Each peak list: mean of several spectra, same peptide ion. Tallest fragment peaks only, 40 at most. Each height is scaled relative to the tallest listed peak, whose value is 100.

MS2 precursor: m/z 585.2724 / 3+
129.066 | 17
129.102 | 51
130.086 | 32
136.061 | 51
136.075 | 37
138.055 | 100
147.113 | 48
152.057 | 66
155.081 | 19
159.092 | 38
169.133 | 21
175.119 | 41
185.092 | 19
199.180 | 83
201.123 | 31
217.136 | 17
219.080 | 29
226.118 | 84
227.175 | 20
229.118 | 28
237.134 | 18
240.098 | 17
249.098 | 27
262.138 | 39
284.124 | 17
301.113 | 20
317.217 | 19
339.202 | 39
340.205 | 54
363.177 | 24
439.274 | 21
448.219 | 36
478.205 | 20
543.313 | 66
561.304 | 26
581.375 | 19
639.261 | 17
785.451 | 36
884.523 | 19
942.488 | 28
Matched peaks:
mz,ion
147.11,y1 +K
262.14,y2 +D
448.22,y3 +W
561.30,y4 +L
478.21,b4
129.10,y1-H2O
130.09,y1-NH3
185.09,a2
363.18,int PQH
159.09,imm(W)
Possible peptides:
1. DPQHVETEEQLWDK, fairly confident, 90%
Monoisotopic mass: 1752.7955 Da
Cleavages seen: 5 of 13
Order taken from the database: D1-H4, V5-Q10

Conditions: Organism(s): Escherichia coli. MS2 fragmentation method: HCD.